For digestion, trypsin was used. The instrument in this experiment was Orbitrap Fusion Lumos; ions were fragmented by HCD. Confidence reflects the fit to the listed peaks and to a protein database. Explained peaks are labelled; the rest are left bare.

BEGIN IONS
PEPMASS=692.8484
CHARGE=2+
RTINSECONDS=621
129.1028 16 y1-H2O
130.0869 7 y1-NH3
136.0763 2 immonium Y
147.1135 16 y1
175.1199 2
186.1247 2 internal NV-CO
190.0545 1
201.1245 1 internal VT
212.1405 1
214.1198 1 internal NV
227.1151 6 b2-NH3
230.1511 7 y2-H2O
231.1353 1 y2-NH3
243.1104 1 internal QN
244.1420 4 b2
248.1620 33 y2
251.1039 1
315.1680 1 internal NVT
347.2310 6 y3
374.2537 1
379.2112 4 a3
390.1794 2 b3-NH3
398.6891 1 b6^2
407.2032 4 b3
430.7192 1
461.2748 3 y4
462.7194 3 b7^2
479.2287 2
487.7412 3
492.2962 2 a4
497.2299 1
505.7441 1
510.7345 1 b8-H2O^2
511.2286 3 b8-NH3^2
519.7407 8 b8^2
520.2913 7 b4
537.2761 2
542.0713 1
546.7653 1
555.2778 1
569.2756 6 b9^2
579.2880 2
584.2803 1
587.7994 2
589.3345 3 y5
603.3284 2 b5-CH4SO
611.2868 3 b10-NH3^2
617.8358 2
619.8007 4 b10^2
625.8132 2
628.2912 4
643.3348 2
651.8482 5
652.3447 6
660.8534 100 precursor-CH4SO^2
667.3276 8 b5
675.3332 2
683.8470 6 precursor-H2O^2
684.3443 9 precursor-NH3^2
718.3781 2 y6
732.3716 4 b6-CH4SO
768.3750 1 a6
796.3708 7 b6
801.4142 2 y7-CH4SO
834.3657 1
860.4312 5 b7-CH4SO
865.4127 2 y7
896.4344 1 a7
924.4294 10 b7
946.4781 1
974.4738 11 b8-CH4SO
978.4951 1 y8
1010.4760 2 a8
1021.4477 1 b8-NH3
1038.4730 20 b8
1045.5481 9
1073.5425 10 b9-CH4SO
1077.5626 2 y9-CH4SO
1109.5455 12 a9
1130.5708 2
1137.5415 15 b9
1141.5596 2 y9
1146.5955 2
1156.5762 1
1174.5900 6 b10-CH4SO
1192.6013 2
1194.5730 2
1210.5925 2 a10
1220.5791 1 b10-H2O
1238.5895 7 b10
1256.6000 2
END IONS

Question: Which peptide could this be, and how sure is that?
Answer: SRYLM(+15.99)EQNVTK
Confidence: 0.99

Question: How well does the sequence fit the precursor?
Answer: Calc. m/z 692.8481, error +0.4 ppm.

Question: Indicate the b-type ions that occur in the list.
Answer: b2, b3, b4, b5, b6, b7, b8, b9 and b10.

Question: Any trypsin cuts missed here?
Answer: 1 found, after R2.